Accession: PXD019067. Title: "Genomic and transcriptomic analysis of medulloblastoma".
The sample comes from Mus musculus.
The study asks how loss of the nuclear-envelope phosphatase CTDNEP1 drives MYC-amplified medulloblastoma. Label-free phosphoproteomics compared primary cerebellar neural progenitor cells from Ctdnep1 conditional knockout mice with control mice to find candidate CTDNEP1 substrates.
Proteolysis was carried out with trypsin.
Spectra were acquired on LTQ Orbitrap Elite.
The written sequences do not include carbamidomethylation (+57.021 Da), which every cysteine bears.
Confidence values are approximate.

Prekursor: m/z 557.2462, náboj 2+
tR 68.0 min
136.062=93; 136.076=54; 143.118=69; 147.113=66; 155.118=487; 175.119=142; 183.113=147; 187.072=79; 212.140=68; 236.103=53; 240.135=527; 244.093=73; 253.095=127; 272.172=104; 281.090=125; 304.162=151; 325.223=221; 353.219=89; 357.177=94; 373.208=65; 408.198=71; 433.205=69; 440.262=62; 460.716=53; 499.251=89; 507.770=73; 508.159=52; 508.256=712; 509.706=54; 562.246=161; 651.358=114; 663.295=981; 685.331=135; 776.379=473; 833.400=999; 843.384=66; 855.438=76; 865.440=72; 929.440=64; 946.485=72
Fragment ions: y1 175.119, y2 304.162, y3 433.205, y4 562.246, y5 663.295, y6 776.379, y7 833.400, b2 281.090, y7-H2O^2 408.198, b2-H3PO4 183.113, b3-H3PO4 240.135, b4-H3PO4 353.219, a2 253.095, prec-H3PO4^2 508.256
Possible peptides:
#1 LS[+79.9663]GITEEER	98%
Molecular formula: C42H73N12O21P
Intensity explained: 66%
Bonds covered: 7 of 8
Protein match: SH3 and multiple ankyrin repeat domains protein 2 (Shank2, Q80Z38)
Organism: Mus musculus
Neutral mass: 1112.478 Da